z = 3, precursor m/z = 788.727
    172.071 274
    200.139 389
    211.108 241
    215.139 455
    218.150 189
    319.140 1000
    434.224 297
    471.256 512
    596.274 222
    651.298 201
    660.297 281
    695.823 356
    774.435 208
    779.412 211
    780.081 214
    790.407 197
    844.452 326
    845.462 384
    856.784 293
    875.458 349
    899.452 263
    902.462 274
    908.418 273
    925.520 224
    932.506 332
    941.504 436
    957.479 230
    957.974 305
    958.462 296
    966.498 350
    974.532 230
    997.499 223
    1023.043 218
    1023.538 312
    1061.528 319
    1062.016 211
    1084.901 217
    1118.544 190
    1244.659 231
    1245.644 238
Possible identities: {"ELESFRHYEQAVEQSVWVK": 0.90}
Mods: none | Chemical formula: C107H158N28O33 | Theoretical neutral mass: 2363.1546 Da | Bond coverage: 6 of 18 | Taxon: Mus musculus | Observed mass: 2363.159 Da | Residues whose order the peaks leave open: E1-L2, E3-H7, Y8-E9, E13-K19
Annotated peaks:
y7: 875.46
y8: 974.53
y17 2+: 1061.53
b7: 899.45
b9 2+: 596.27
b10 2+: 660.30
b11 2+: 695.82
b10-H2O 2+: 651.30
b15-H2O 2+: 908.42
b16-NH3 2+: 958.46
a2: 215.14

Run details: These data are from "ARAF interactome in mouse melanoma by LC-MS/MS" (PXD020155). In terms of species, the sample is from Mus musculus. The study asks which proteins bind ARAF in NRAS-mutated mouse melanoma cells. Endogenous ARAF was immunoprecipitated from ARAF-only cells (BRAF and CRAF double knockout, 5 replicates) and from control cells with shRNA knockdown of ARAF (4 replicates). The immune complexes were compared by label-free quantitative LC-MS/MS. Experimental condition: strain: NRAS-mutated mouse melanoma cells; material: cultured melanoma cells; medium: HAM F-12 with 10% fetal bovine serum; extract: anti-ARAF immunoprecipitation, on-bead tryptic digest. Enzyme used for proteolysis: trypsin. Note that the data were acquired on Q Exactive HF-X with HCD fragmentation.